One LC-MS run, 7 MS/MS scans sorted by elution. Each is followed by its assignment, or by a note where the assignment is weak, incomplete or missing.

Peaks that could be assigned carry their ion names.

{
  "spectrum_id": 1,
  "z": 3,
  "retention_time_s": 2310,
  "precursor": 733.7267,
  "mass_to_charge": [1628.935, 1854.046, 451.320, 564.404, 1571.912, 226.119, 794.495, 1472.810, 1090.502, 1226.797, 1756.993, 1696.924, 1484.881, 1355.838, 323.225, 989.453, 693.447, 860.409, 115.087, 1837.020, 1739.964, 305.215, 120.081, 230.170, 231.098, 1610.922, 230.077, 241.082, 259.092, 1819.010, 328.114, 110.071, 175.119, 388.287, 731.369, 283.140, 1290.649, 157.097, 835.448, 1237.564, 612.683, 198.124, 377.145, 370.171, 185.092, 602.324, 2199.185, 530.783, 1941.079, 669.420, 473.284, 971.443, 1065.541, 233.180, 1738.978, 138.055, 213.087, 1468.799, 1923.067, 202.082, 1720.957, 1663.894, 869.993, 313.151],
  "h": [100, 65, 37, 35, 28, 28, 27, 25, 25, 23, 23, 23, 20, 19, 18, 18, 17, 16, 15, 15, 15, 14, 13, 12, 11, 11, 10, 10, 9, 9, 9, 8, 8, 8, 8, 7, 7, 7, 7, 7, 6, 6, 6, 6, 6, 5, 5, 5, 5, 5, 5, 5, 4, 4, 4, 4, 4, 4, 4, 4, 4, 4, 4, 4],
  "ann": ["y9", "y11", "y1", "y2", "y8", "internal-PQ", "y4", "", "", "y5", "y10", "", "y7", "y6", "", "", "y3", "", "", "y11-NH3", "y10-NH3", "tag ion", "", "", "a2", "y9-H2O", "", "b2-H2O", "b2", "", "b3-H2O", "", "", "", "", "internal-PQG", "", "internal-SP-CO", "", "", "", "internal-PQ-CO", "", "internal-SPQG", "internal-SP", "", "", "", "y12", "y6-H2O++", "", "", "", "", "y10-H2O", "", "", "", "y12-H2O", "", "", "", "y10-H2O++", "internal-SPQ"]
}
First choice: EESPQGSEEK[TMTpro]TELK[TMTpro] [99%]
Calculated mass: 2198.1564 Da; Precursor neutral mass: 2198.158 Da

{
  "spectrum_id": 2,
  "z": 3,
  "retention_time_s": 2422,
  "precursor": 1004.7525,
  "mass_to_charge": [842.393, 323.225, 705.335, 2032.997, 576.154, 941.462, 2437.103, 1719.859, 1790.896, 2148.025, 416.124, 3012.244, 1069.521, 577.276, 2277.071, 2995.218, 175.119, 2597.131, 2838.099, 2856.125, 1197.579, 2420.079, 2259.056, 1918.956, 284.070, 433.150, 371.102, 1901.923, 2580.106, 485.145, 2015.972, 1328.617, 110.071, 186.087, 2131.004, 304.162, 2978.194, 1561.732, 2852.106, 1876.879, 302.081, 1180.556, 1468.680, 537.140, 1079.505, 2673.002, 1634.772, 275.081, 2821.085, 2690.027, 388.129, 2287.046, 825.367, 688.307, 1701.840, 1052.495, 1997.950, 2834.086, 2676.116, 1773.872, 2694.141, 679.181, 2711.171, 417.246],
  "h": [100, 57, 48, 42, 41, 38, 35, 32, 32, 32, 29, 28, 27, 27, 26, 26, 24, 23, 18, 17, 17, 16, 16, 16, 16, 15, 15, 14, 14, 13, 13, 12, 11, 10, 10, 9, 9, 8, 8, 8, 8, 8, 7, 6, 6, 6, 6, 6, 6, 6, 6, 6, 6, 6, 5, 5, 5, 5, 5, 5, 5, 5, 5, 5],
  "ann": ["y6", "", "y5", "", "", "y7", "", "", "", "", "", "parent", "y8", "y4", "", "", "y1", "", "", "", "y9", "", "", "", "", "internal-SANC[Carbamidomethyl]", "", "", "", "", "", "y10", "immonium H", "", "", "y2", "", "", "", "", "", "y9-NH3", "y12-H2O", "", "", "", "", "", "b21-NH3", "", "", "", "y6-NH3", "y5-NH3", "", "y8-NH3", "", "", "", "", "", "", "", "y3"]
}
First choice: [TMTpro]-C[Carbamidomethyl]SANC[Carbamidomethyl]C[Carbamidomethyl]EDN[Ammonia-loss]QASMQQVHQC[Carbamidomethyl]IER [15%]; alternatively [TMTpro]-C[Carbamidomethyl]SAN[Ammonia-loss]C[Carbamidomethyl]C[Carbamidomethyl]EDNQASMQQVHQC[Carbamidomethyl]IER [15%]; alternatively [TMTpro]-C[Carbamidomethyl]SANC[Carbamidomethyl]C[Carbamidomethyl]EDNQ[Ammonia-loss]ASMQQVHQC[Carbamidomethyl]IER [5%]
Precursor neutral mass: 3011.236 Da

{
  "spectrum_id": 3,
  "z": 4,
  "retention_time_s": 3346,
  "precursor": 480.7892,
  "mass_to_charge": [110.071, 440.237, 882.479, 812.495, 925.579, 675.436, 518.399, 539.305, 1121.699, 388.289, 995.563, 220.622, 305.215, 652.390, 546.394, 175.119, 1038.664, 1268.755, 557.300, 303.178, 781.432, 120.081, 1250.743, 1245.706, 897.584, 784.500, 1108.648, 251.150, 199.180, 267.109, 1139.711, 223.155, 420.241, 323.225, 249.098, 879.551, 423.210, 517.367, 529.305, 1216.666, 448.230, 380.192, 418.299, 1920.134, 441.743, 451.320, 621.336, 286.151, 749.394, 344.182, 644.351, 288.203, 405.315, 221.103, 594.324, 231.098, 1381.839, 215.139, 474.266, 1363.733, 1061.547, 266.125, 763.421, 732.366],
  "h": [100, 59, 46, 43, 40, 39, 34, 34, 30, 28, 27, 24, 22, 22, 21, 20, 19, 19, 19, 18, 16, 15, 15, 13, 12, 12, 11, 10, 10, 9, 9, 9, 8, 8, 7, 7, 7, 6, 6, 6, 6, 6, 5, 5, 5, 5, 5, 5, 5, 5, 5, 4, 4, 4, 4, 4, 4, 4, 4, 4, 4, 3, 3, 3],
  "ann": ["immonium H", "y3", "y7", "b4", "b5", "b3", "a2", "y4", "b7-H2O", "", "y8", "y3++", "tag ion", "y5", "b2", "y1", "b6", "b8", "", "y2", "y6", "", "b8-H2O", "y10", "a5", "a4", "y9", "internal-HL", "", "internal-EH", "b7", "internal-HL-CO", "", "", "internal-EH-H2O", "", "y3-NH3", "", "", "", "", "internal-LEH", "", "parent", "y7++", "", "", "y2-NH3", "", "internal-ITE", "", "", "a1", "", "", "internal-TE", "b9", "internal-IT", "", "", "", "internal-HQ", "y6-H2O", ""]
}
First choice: [TMTpro]-KLEHLITELVHQR [75%]; alternatively K[TMTpro]LEHLITELVHQR [25%]
Precursor neutral mass: 1919.128 Da

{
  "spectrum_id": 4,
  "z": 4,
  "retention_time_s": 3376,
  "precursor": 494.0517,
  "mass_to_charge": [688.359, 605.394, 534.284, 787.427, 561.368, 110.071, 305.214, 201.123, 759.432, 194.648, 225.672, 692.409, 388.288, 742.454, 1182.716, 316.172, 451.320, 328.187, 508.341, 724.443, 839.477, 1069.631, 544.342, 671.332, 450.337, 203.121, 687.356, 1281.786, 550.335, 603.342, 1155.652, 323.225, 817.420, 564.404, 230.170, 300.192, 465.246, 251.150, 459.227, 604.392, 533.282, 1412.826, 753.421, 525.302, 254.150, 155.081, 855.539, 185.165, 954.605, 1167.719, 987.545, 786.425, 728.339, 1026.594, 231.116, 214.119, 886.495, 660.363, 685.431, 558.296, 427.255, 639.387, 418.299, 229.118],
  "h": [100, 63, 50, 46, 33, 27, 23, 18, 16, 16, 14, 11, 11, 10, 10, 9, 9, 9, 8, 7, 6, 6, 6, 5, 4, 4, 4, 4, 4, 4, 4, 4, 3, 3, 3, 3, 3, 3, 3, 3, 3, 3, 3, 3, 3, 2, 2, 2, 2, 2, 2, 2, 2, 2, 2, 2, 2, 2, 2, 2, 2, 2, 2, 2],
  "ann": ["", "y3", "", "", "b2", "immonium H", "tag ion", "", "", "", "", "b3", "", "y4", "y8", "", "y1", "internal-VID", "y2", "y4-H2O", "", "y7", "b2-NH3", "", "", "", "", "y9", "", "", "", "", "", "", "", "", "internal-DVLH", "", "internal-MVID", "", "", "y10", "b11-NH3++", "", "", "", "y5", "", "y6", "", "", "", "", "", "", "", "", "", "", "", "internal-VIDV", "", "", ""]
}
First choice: K[TMTpro]QMVIDVLHPGK[TMTpro] [60%]; alternatively [TMTpro]-KQMVIDVLHPGK[TMTpro] [35%]
Precursor neutral mass: 1972.178 Da

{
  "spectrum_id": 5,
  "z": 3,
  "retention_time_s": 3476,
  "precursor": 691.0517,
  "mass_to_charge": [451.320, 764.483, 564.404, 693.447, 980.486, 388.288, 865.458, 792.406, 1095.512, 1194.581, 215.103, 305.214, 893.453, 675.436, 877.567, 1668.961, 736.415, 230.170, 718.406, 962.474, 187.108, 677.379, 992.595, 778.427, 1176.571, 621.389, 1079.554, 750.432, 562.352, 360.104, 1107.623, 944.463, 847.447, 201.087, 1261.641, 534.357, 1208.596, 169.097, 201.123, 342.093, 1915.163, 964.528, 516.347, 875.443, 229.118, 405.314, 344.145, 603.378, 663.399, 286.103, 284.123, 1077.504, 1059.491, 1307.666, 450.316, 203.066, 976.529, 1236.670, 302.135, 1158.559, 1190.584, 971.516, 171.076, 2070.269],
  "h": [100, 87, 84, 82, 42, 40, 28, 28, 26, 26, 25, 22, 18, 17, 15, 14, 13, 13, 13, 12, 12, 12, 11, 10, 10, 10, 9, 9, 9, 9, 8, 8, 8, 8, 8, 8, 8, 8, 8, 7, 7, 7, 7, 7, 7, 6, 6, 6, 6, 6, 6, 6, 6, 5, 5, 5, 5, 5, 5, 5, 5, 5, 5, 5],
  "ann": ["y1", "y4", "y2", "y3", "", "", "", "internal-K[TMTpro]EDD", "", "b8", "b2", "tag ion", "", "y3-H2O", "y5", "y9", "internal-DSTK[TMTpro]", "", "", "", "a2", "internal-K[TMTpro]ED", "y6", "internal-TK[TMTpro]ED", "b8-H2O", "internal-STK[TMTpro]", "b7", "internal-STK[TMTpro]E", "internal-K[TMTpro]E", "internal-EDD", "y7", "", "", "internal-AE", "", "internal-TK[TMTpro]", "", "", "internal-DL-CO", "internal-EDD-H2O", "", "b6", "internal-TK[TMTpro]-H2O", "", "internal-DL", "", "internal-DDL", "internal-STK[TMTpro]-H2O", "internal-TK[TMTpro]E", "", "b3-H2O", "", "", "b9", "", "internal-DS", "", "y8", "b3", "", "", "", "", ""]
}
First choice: VDSTK[TMTpro]EDDLAELK[TMTpro] [99%]
Calculated mass: 2070.1342 Da; Precursor neutral mass: 2070.133 Da

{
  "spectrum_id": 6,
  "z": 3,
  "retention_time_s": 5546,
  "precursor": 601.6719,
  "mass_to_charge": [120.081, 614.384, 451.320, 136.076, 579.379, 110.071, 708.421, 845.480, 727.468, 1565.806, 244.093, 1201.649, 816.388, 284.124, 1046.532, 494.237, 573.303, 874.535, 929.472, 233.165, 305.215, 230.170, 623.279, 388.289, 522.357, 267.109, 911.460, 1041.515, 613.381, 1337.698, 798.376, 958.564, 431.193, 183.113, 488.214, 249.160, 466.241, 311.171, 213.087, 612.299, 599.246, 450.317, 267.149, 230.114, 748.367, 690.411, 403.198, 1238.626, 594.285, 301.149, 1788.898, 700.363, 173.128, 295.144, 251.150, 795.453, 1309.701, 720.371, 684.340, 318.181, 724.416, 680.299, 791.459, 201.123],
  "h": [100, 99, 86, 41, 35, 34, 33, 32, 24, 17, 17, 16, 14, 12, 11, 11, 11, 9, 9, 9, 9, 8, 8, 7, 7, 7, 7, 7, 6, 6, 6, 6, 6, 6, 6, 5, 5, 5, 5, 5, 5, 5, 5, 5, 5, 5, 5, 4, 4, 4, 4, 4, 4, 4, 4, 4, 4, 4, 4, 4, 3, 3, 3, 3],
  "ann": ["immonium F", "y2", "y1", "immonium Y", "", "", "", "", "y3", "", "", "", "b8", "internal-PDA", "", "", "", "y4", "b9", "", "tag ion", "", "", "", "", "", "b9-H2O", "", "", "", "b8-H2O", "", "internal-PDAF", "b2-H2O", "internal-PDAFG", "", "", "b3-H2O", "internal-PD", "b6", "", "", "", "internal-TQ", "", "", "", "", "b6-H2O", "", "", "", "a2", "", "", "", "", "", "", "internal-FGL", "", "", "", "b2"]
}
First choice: VTQPDAFGLFLYK[TMTpro] [99%]
Calculated mass: 1801.9939 Da; Precursor neutral mass: 1801.994 Da

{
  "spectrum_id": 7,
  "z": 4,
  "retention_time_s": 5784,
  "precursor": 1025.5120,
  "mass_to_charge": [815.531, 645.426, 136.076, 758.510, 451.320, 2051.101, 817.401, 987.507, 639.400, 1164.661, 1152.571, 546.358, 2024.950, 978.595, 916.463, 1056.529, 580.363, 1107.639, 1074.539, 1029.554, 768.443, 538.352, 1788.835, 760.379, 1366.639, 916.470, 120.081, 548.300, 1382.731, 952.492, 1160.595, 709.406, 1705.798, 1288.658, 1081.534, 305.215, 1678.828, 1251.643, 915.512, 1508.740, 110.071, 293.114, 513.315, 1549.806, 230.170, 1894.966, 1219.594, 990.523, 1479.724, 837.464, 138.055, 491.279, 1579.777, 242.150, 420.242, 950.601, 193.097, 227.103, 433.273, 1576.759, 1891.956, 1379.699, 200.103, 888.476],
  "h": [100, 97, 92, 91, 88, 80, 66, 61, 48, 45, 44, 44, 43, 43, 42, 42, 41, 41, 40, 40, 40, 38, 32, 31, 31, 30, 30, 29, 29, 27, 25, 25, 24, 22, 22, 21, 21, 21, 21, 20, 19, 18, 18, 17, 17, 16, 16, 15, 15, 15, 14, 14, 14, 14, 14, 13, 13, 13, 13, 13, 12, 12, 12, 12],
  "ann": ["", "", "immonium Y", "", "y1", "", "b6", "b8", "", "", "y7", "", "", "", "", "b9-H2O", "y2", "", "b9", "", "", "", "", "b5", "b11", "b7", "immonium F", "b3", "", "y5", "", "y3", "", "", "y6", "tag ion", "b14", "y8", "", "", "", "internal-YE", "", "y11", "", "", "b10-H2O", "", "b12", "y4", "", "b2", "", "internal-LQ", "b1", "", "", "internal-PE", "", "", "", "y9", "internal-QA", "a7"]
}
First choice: [TMTpro]-DAGPN[Deamidated]GVASYELQAGPEAQELFGLQVAEDQEEK[TMTpro] [98%]
Calculated mass: 4098.0203 Da; Precursor neutral mass: 4098.019 Da

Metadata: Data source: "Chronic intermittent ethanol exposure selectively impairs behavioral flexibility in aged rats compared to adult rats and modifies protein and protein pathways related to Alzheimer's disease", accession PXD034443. The analysed material came from Rattus norvegicus. Young adult (8 weeks) and aged (70 weeks) rats received ethanol or water by gavage every other day ten times, then were tested for spatial memory and behavioral flexibility. Hippocampal proteomes and phosphoproteomes were compared between ethanol- and water-treated rats within each age group using TMTpro multiplexing, with one plex per age group fractionated into many runs. The sample: material: hippocampus; time: young adult (8 weeks old at start); tmt mix: ethanol gavage and water gavage rats; fraction: 10. The sample was digested using trypsin. Instrument for these spectra: Q Exactive HF.